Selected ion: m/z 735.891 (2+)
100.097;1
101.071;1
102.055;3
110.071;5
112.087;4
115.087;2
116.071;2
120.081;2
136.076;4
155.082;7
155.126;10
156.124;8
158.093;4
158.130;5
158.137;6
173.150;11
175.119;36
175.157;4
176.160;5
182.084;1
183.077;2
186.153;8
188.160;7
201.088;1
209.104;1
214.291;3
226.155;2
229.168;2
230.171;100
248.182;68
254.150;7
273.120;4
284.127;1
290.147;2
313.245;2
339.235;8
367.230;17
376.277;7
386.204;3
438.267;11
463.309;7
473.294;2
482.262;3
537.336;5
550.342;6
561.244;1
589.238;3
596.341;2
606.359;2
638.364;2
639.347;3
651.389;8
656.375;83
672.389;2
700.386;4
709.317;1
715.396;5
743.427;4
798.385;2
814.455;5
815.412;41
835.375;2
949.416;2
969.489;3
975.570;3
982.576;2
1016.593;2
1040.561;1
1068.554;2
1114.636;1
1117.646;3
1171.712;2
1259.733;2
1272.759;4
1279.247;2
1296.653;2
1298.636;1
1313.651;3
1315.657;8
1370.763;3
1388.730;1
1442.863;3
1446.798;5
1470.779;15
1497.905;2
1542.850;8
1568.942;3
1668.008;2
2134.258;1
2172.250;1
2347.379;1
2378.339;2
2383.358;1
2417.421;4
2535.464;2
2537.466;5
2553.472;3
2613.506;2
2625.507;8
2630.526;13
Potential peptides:
- (tmt)-NQK(succ)DPGVLDR: probable, 90%
Modified residues: a TMT 6/10/11-plex tag on the N-terminus and succinylation on K3 | Molecular formula: C59[13C]4H104N17[15N]O22 | Calculated mass: 1469.7677 Da | Explained intensity: 46% | Taxon: Homo sapiens | Precursor neutral mass: 1469.767 Da | Stretches of unproven order: N1-K3, P5-G6
Fragment annotation:
101.071	imm. Q
112.087	imm. R-NH3
158.093	y1-NH3
175.119	y1
230.171	intact tag
254.150	int. PGV
273.120	y2-NH3
290.147	y2
386.204	y7²⁺
482.262	int. PGVLD
638.364	y6-H2O
639.347	y6-NH3
656.375	y6
672.389	a3
700.386	b3
798.385	b4-NH3
815.412	b4
969.489	b6
1040.561	a7
1068.554	b7
1470.779	precursor

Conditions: Organism: Homo sapiens. Digest: trypsin. Recorded on Q Exactive HF-X. Multiply charged fragments may be listed at their singly charged m/z, since the data were charge-deconvoluted.